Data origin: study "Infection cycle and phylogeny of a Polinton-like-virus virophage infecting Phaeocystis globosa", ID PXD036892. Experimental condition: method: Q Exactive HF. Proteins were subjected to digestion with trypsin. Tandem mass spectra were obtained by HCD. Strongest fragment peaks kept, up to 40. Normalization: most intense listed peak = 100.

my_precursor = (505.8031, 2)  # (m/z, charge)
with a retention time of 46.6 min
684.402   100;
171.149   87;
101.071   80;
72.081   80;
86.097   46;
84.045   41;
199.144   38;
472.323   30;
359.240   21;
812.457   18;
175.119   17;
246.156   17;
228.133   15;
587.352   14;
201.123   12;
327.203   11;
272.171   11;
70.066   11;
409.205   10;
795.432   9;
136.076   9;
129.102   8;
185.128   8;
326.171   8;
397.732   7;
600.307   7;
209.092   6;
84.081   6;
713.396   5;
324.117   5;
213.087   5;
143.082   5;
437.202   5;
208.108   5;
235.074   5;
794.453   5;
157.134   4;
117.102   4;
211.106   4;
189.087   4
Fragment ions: 175.119 y1 +R, 246.156 y2 +A, 359.240 y3 +I, 472.323 y4 +I, 587.352 y5 +D, 684.402 y6 +P, 812.457 y7 +Q, 199.144 b2 +VV, 327.203 b3 +Q, 794.453 y7-H2O, 795.432 y7-NH3, 397.732 y7-H2O++, 171.149 a2, 157.134 internal IA-CO, 185.128 internal IA, 213.087 internal PD, 228.133 internal VQ, 326.171 internal PDI, 70.066 imm. P, 72.081 imm. V, 84.045 imm. Q-NH3, 86.097 imm. L/I, 101.071 imm. Q
Call: VVQPDIIAR
Conf.: almost certain, 99%
Modifications: none; Molecular formula: C45H79N13O13; Theoretical neutral mass: 1009.5920 Da; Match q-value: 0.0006; Protein: 15-cis-phytoene desaturase, chloroplastic/chromoplastic (PANT1444_LOCUS20777, A0A7S0NFU5); Residues: 424-432; Stretches of unproven order: none